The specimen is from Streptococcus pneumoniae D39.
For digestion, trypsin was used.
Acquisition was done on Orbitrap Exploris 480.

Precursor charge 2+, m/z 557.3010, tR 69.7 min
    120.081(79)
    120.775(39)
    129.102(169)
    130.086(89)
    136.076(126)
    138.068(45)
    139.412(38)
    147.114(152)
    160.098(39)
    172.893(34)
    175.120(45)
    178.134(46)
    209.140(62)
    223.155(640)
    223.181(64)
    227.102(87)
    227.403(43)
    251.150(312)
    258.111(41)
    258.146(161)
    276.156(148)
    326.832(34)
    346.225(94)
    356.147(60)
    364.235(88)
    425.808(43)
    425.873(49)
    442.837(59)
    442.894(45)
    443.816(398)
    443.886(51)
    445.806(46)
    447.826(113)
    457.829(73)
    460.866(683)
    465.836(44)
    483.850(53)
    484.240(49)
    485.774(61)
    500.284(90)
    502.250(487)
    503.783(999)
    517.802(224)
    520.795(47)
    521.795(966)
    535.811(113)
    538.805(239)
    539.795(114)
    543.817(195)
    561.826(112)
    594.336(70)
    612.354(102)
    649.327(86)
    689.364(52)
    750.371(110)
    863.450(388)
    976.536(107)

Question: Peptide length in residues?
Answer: The peptide has 9 residues.

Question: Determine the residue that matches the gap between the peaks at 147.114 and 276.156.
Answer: Spacing 129.042 -> glutamate (E), residue mass 129.043.

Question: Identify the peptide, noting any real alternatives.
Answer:
1) HILTFPEEK	high, 99%

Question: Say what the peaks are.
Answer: 147.11 = y1 | 276.16 = y2 | 502.25 = y4 | 649.33 = y5 | 750.37 = y6 | 863.45 = y7 | 976.54 = y8 | 251.15 = b2 | 364.24 = b3 | 612.35 = b5 | 484.24 = b8^2+ | 129.10 = y1-H2O | 130.09 = y1-NH3 | 258.15 = y2-H2O | 346.23 = b3-H2O | 594.34 = b5-H2O | 223.16 = a2 | 356.15 = internal-PEE | 120.08 = imm F

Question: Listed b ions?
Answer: b2, b3, b5 and b8.

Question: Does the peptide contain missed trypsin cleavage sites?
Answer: No missed sites.

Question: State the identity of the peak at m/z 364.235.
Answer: Ion: b3. m/z: 364.235. Corresponds to the first 3 residues (HIL), charge 1+.

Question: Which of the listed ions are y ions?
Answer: y1, y2, y4, y5, y6, y7 and y8.